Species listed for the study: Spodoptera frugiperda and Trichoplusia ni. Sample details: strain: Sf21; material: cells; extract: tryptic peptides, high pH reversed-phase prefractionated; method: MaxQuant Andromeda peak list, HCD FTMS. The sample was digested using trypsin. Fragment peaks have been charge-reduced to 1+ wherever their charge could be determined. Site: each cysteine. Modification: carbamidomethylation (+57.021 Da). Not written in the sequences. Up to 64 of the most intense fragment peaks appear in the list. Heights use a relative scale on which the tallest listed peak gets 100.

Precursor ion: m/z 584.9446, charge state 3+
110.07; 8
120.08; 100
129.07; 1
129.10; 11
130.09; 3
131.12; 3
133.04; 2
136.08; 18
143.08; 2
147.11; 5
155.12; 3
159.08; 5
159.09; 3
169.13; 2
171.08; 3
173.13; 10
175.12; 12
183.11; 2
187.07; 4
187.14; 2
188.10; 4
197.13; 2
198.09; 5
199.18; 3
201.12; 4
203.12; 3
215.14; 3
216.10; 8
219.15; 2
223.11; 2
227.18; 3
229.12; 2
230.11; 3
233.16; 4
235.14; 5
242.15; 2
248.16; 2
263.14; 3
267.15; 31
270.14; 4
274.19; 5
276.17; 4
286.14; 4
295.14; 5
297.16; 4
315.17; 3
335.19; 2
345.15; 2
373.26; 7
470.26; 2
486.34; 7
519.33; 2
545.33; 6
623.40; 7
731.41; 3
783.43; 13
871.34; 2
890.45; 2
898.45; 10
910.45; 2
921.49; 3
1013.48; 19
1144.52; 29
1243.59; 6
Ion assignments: 175.12 (y1), 274.19 (y2), 373.26 (y3), 486.34 (y4), 623.40 (y5), 783.43 (y6), 898.45 (y7), 1013.48 (y8), 1144.52 (y9), 1243.59 (y10), 295.14 (b2), 267.15 (a2), 173.13 (int. TV-CO), 183.11 (int. TV-H2O), 188.10 (int. NT-CO), 198.09 (int. NT-H2O), 201.12 (int. TV), 216.10 (int. NT), 297.16 (int. NTV-H2O), 315.17 (int. NTV), 110.07 (Imm-H), 120.08 (Imm-F), 133.04 (Imm-C(cam))
Sequence: FFNTVMDDCHLVVR - near certain
Modifications: only the fixed ones; Theoretical neutral mass: 1751.8123 Da; Share of listed intensity explained: 69%; Bonds covered: 11 of 13; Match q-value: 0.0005; Precursor neutral mass: 1751.812 Da